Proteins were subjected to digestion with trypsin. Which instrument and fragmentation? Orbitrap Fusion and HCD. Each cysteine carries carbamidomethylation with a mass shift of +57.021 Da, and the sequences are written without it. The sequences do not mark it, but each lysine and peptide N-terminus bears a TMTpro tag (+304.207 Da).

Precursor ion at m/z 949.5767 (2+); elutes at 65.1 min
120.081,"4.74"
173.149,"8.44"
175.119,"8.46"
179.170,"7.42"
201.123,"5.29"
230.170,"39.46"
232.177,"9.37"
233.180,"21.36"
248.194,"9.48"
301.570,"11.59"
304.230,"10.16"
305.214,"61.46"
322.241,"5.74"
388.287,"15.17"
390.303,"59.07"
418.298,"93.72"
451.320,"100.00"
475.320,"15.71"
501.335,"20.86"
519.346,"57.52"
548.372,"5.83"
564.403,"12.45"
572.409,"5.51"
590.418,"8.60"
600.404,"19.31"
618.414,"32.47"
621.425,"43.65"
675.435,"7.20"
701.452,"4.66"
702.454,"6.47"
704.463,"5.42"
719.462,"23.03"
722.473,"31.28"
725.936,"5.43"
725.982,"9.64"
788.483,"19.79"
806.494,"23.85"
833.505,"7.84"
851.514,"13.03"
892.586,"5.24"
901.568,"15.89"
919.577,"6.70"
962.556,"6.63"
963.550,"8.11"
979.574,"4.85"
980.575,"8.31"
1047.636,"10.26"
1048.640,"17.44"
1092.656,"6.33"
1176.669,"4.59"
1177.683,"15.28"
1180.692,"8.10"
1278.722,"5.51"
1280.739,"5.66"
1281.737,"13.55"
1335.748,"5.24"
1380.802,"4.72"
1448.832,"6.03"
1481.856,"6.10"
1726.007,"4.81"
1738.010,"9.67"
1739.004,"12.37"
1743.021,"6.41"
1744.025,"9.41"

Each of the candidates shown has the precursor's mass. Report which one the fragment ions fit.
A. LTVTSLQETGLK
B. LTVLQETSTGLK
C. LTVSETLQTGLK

LTVTSLQETGLK, candidate A. For the b and y ions, the match counts are 16 for A, 9 for B and 10 for C.

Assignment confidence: 0.99
Peak labels: y1 451.320 | b1 418.298 | intact tag 305.214 | a1 390.303 | b2 519.346 | y3 621.425 | b3 618.414 | y4 722.473 | b5 806.494 | b4 719.462 | b2-H2O 501.335 | b5-H2O 788.483 | b3-H2O 600.404 | b6-H2O 901.568 | y5 851.514 | y2 564.403 | b7 1047.636 | a3 590.418 | y5-H2O 833.505 | b6 919.577 | y6-NH3 962.556 | y7 1092.656 | y9 1280.739 | y4-H2O 704.463 | internal-TV 201.123 | y6 979.574 | b4-H2O 701.452 | b8 1176.669